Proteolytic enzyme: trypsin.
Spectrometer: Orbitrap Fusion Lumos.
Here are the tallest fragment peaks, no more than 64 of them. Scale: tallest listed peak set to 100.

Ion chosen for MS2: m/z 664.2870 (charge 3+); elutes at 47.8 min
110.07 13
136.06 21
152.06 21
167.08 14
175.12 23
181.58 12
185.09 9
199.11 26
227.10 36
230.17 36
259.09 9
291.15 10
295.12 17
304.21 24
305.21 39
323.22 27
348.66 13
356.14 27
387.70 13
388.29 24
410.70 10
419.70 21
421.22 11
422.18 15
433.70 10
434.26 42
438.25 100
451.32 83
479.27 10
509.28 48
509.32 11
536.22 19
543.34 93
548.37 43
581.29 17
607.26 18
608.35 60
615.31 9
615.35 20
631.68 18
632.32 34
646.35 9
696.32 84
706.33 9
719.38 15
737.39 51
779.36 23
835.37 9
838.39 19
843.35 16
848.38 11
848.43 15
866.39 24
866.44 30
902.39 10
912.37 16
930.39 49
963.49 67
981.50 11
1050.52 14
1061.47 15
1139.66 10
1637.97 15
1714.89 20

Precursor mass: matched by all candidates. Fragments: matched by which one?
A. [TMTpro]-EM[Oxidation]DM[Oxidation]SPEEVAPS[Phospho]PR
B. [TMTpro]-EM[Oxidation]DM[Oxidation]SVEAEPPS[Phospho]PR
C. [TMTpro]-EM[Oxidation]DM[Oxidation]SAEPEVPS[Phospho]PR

It's A: [TMTpro]-EM[Oxidation]DM[Oxidation]SPEEVAPS[Phospho]PR. Totals of matched b and y ions: 11 for A, 8 for B and 8 for C.

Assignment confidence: high
Ions assigned: 438.25 y4-H3PO4 | 696.32 b3 | 963.49 y9-H3PO4 | 608.35 y6-H3PO4 | 737.39 y7-H3PO4 | 930.39 b5 | 509.28 y5-H3PO4 | 434.26 b1 | 305.21 whole tag | 227.10 int. PE | 632.32 b3-CH4SO | 866.44 y8-H3PO4 | 356.14 int. PEE | 199.11 int. PE-CO | 866.39 b5-CH4SO | 175.12 y1 | 779.36 b4-CH4SO | 536.22 y4 | 607.26 y5 | 581.29 b2 | 843.35 b4 | 912.37 b5-H2O | 1061.47 y9 | 1050.52 y10-H3PO4 | 167.08 int. SP-H2O | 902.39 a5 | 259.09 int. EE | 835.37 y7 | 185.09 int. SP | 706.33 y6